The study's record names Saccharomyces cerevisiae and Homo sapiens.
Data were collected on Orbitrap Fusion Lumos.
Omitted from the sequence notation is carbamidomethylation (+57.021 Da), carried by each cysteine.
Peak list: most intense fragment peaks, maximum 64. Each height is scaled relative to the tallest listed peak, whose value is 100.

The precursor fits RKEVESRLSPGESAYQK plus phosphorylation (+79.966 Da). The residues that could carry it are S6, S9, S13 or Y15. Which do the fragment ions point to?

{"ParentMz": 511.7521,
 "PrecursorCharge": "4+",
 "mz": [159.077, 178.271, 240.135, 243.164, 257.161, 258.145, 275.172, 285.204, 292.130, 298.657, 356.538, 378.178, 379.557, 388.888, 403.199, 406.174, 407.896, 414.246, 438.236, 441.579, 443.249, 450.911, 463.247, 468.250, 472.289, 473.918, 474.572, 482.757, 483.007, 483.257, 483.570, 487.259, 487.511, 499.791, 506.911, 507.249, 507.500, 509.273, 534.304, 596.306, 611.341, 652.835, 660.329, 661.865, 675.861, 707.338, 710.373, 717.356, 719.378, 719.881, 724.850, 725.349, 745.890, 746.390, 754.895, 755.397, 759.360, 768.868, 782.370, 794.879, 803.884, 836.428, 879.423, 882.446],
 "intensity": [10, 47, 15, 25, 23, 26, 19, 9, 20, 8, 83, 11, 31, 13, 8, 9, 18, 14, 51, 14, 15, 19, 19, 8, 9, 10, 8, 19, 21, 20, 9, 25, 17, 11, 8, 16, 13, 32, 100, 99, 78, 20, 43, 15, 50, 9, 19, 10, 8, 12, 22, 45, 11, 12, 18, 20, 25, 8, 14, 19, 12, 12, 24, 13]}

The site of modification is S9; the peptide is RKEVESRLS[Phospho]PGESAYQK. Supporting ion data: b7++ at 443.249 and b8++ at 499.791. Fit: S9, not S6. Modification at S9 explains y5 at 596.306, b11++ at 660.329 and y6 at 725.349; modification at S13 does not. y3 at 438.236, y5 at 596.306 and y6 at 725.349 will fit S9 but will not fit Y15.

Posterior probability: 0.98
What each peak is:
ion	m/z
int. SA	159.077
b4++	257.161
y2-NH3	258.145
y2	275.172
b2	285.204
int. YQ	292.130
y5++	298.657
b3	414.246
y3	438.236
b7++	443.249
b12+++	483.570
prec-H3PO4++++	487.259
prec-H3PO4++++ isotope	487.511
b8++	499.791
prec-H2O++++	507.249
prec-NH3++++	507.500
y4	509.273
b9-H3PO4++	534.304
y5	596.306
b11-H3PO4++	611.341
y12-H3PO4++	652.835
b11++	660.329
b12-H3PO4++	675.861
y6-H2O	707.338
y13-H3PO4++	717.356
b13-H3PO4++	719.378
b13-H3PO4++ isotope	719.881
b12++	724.850
y6	725.349
b14-H3PO4++	754.895
b14-H3PO4++ isotope	755.397
b13-H2O++	759.360
y7	782.370
b14-H2O++	794.879
b14++	803.884
b15-H3PO4++	836.428
y8	879.423